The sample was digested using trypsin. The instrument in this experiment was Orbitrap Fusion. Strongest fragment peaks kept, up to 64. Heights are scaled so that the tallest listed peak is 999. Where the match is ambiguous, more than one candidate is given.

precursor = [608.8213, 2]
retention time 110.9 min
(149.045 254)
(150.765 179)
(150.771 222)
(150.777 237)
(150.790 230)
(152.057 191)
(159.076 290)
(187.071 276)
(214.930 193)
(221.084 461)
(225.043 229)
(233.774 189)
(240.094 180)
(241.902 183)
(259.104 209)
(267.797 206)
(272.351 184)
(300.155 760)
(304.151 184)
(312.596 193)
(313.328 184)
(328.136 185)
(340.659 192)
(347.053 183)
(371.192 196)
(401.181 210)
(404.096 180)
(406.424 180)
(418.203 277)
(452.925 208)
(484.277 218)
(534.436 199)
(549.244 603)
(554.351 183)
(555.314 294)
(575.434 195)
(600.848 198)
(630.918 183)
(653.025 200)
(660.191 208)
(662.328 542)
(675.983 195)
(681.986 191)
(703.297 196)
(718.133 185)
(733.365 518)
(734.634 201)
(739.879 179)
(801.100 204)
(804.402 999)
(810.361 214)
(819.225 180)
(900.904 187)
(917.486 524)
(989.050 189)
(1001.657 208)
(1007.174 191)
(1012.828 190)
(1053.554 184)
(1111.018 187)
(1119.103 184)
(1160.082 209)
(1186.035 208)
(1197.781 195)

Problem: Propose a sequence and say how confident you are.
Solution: DALLAALMGEGR
Chance of being right: 99%

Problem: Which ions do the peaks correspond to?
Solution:
y4	418.203
y5	549.244
y6	662.328
y7	733.365
y8	804.402
y9	917.486
b2	187.071
b3	300.155
b5	484.277
b6	555.314
y4-NH3	401.181
a2	159.076

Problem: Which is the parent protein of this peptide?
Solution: TATA-binding protein interacting (TIP20) domain-containing protein (CHLRE_03g177053v5, A0A2K3DXH4), residues 196 to 207.

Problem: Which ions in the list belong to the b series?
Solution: b2, b3, b5 and b6.

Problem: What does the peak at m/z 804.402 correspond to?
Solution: m/z 804.402, ion y8, the last 8 residues (AALMGEGR), charge 1+.

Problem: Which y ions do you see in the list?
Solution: y4, y5, y6, y7, y8 and y9.